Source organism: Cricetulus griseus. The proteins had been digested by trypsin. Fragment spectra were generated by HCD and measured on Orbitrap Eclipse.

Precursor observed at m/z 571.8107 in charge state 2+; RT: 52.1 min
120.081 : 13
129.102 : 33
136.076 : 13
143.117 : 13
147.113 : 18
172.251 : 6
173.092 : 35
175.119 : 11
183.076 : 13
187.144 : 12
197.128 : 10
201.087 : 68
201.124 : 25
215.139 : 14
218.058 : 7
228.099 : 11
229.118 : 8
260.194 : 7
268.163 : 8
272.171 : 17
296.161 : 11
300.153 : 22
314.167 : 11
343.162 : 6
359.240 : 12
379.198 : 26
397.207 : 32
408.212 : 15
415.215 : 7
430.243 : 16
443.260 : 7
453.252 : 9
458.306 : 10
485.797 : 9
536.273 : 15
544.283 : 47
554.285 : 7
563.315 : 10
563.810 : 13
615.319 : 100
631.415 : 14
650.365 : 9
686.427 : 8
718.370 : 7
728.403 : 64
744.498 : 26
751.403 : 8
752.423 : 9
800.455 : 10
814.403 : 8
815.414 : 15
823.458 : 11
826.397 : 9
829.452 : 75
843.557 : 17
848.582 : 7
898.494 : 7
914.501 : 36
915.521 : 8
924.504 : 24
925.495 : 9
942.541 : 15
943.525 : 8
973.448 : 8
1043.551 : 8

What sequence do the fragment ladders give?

The precursor ion (m/z 571.8107, charge 2+) has a neutral mass of 1141.607 Da.

y ions in order from the C-terminus, measured from water plus a proton (19.018):
y1 175.119: +156.101 = R
y2 272.171: +97.052 = P
y4 430.243: +158.072 = a gap that could be A + S, or G + T
y5 544.283: +114.040 = N
y6 615.319: +71.036 = A
y7 728.403: +113.084 = L/I
y8 829.452: +101.049 = T
y9 942.541: +113.089 = L/I
Going from the last y ion to the whole peptide (MH+): 200.07 = a gap that could be A + E

b series, N-terminal residue first, counted from a proton (1.007):
b2 201.087: +200.080 = a gap that could be A + E
b3 314.167: +113.080 = L/I
b4 415.215: +101.048 = T

Together the steps give (200.080 Da)LTLAN(158.072 Da)PR, with each open stretch written as its mass. L stands for leucine or isoleucine, which have the same mass.

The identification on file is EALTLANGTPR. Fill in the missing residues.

EA accounts for the 200.080 gap (calc. 200.080).
GT accounts for the 158.072 gap (calc. 158.069).
Total: 1141.609 Da calculated, 1141.607 Da from the precursor.

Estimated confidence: very high, 99%
Identified fragments: 615.319 y6+; 829.452 y8+; 201.087 b2+; 728.403 y7+; 544.283 y5+; 173.092 a2+; 397.207 b4-H2O+; 272.171 y2+; 430.243 y4+; 942.541 y9+; 215.139 internal LT; 183.076 b2-H2O+; 187.144 internal LT-CO; 314.167 b3+; 296.161 b3-H2O+; 175.119 y1+; 197.128 internal LT-H2O; 415.215 b4+